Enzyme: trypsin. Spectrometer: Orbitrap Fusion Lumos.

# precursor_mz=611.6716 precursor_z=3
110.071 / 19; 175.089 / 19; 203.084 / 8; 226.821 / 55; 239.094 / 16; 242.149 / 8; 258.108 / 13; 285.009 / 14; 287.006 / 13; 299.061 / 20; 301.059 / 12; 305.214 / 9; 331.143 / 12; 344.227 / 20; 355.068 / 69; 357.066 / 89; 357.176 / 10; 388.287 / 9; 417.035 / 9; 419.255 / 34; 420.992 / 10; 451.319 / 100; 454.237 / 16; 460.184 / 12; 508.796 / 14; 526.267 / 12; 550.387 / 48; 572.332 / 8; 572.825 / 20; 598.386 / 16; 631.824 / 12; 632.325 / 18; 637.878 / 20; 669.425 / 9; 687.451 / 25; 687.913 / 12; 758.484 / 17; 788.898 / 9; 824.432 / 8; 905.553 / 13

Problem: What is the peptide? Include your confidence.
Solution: AMQEVLQQFAHVK[TMTpro] [very high, 99%]

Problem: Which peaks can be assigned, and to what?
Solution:
110.071: immonium H
175.089: a2+
203.084: b2+
242.149: internal LQ
258.108: internal QE
305.214: tag ion
331.143: b3+
344.227: y3++
357.176: internal QEV
451.319: y1+
460.184: b4+
508.796: y6-NH3++
550.387: y2+
572.825: y7-NH3++
637.878: y8++
687.451: y3+
758.484: y4+
905.553: y5+

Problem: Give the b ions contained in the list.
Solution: b2, b3 and b4.